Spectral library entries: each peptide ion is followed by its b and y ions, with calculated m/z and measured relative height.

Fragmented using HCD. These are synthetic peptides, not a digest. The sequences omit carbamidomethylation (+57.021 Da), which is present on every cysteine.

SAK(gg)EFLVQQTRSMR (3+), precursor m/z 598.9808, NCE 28
159.08,50 [b2]
175.12,30 [y1]
389.70,20 [y6 2+]
401.21,200 [b3]
453.73,80 [y7 2+]
503.27,130 [y8 2+]
530.26,50 [b4]
559.81,170 [y9 2+]
633.34,559 [y10 2+]
697.86,999 [y11 2+]
790.41,50 [b6]
818.93,380 [y12 2+]

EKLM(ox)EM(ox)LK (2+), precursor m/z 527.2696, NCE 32
147.11,150 [y1]
258.14,50 [b2]
260.20,80 [y2]
371.23,90 [b3]
398.70,30 [y6 2+]
407.23,80 [y3]
462.75,190 [y7 2+]
518.26,999 [b4]
536.27,140 [y4]
647.31,20 [b5]
683.31,230 [y5]
794.34,10 [b6]
796.39,460 [y6]
907.43,30 [b7]

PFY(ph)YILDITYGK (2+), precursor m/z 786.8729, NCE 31
147.11,999 [y1]
204.13,509 [y2]
245.13,539 [b2]
367.20,929 [y3]
468.25,280 [y4]
581.33,290 [y5]
651.22,549 [b4]
696.36,340 [y6]
764.31,370 [b5]
809.44,450 [y7]
877.39,380 [b6]
1328.62,959 [y10]